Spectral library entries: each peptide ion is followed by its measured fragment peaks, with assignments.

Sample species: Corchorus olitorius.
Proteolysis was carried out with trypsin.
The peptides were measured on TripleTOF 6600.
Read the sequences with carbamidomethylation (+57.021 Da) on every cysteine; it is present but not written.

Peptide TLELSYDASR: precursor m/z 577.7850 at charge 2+
    201.114, 140
    202.096, 421
    215.144, 635 <b2>
    219.146, 140
    219.566, 281
    234.122, 140
    243.122, 140
    243.149, 281
    262.157, 281 <y2>
    333.171, 215
    344.177, 288 <b3>
    344.207, 211
    386.205, 211
    431.228, 281
    457.241, 211
    469.272, 257
    480.591, 214
    494.497, 140
    545.803, 143
    557.214, 143
    595.308, 143
    611.277, 358 <y5>
    655.294, 214
    656.052, 214
    665.274, 211
    680.382, 284
    698.297, 669 <y6>
    698.349, 499
    723.322, 140
    753.381, 140
    767.857, 140
    793.391, 140 <y7-H2O>
    807.413, 281
    811.364, 140
    811.416, 211 <y7>
    840.381, 140
    843.403, 140
    940.430, 999 <y8>
    941.399, 288
    941.457, 306
    941.505, 140
    978.467, 140
    978.520, 140
    1022.409, 70
    1022.486, 70
    1053.551, 215 <y9>
ID confidence: firm

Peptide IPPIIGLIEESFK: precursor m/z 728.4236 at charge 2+
    211.132, 37
    211.158, 28
    212.141, 14
    213.159, 14
    223.159, 14
    253.187, 14
    268.152, 18
    272.072, 14
    276.169, 14 <y2-H2O>
    280.188, 18
    308.188, 32 <b3>
    308.225, 28
    381.227, 32 <y3>
    387.186, 23
    421.282, 117 <b4>
    468.266, 32
    485.252, 18 <internal LIEE>
    494.305, 28
    494.357, 20
    506.386, 32
    524.808, 18
    534.371, 28 <b5>
    595.346, 23
    639.294, 61 <y5>
    671.866, 999 <y12++>
    672.391, 157
    673.759, 14
    673.984, 14
    691.422, 14
    704.493, 23 <b7>
    720.447, 46
    736.454, 14
    752.398, 19 <y6>
    758.385, 18
    759.409, 14
    894.426, 14
    922.484, 159 <y8>
    922.544, 34
    923.565, 14
    924.595, 14
    953.498, 18
    1003.047, 18
    1027.363, 18
    1032.609, 14
    1035.564, 212 <y9>
    1036.544, 31
    1049.595, 14
    1148.654, 27 <y10>
    1149.632, 18
    1214.669, 27
    1245.693, 50
    1245.710, 575 <y11>
    1246.781, 29
    1247.312, 14
    1248.775, 18
    1342.726, 18 <y12>
    2071.254, 14
ID confidence: firm